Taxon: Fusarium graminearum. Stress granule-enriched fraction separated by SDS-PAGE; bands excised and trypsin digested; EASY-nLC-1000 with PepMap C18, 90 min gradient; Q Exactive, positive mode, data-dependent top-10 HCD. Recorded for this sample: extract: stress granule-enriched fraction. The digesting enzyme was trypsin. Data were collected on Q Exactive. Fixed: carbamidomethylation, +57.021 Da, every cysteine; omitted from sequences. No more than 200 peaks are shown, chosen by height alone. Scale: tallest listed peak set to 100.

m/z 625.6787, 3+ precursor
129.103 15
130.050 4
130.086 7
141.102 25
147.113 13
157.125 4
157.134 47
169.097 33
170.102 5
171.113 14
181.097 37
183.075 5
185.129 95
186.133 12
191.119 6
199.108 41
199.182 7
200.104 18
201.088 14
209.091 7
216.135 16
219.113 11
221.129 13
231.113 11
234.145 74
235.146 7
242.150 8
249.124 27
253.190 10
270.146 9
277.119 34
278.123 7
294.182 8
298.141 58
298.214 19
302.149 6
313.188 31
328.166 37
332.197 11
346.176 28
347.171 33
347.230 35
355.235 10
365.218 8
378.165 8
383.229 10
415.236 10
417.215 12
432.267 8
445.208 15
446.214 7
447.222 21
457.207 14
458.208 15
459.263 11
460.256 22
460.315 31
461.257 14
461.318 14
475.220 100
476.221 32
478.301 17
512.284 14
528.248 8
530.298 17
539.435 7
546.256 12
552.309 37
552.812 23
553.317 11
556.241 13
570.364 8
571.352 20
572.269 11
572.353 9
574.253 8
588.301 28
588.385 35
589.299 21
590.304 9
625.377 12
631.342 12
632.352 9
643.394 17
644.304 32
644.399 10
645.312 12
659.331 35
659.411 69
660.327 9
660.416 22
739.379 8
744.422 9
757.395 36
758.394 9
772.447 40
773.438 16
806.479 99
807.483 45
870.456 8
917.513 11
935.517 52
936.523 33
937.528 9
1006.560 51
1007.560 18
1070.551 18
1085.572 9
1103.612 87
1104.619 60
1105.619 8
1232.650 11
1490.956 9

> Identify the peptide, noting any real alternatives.
#1 IALPTFEPAEFAQLISK | almost certain, 99%

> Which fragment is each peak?
PTFE internal 475.220, y7 806.479, b2 185.129, y10 1103.612, y2 234.145, y6 659.411, y10 iso1 1104.619, EPA internal 298.141, y8 935.517, y9 1006.560, a2 157.134, y7 iso1 807.483, PT internal 199.108, y10^2 552.309, PT-H2O internal 181.097, PTF-H2O internal 328.166, y3 347.230, FE internal 277.119, y8 iso1 936.523, PA internal 169.097, FAQ internal 347.171, PAEFAQ internal 644.304, PTFE internal iso1 476.221, y4 460.315, AQL internal 313.188, PTF internal 346.176, TF internal 249.124, PA-CO internal 141.102, y10^2 iso1 552.812, y6 iso1 660.416, FAQL internal 460.256, y5-NH3 571.352, b3 298.214, AQ internal 200.104, y9 iso1 1007.560, b5-H2O 478.301, y2-H2O 216.135, y1-H2O 129.103, FEPA internal 445.208, PT-CO internal 171.113, y4 iso1 461.318, FAQL internal iso1 461.257, AE internal 201.088, TF-CO internal 221.129, y1 147.113, PAEFAQ internal iso1 645.312, b2 iso1 186.133, y10^2 iso2 553.317, y8-H2O 917.513, PTFEP internal 572.269, TF-H2O internal 231.113, y11 1232.650, FA internal 219.113, y8-H2O^2 459.263, QLI internal 355.235, ALPT internal 383.229, y8 iso2 937.528, y5-NH3 iso1 572.353, y10 iso2 1105.619, y5-H2O 570.364, QL internal 242.150, TFE internal 378.165, y1-NH3 130.086, y2 iso1 235.146, FEPA internal iso1 446.214, FE internal iso1 278.123, FA-CO internal 191.119, PA internal iso1 170.102, AE-H2O internal 183.075

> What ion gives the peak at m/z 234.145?
The ion y2 gives the peak at m/z 234.145; it corresponds to the last 2 residues (SK), charge 1+.